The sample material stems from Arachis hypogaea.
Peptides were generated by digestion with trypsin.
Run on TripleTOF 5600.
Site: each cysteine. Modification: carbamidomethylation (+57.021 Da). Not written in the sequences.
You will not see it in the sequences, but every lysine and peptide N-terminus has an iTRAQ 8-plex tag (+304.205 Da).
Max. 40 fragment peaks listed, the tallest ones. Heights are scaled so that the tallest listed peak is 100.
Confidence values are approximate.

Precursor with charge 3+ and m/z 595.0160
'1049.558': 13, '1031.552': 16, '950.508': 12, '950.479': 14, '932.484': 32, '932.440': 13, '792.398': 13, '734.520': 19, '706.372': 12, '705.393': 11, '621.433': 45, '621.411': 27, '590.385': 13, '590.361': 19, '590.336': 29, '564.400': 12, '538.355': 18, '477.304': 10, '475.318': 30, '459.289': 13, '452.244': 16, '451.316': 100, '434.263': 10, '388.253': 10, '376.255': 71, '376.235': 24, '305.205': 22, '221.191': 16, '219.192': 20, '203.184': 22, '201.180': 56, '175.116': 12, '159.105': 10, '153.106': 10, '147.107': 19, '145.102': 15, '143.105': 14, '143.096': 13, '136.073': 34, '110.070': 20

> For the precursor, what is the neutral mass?
That works out to 1782.026 Da: (m/z − 1.00728) × 3.

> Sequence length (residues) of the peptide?
It has 12 residues.

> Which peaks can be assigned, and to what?
376.255: b_1; 451.316: y_1; 475.318: b_2; 564.400: y_2; 590.336: b_3; 621.433: y_3; 734.520: y_4; 792.398: b_5; 950.479: b_7; 1049.558: b_8

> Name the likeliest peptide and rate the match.
AVDN(deam)SGTVIGIK
Probability correct: 95%

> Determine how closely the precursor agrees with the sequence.
Theoretical m/z 595.0189; mass error -4.9 ppm.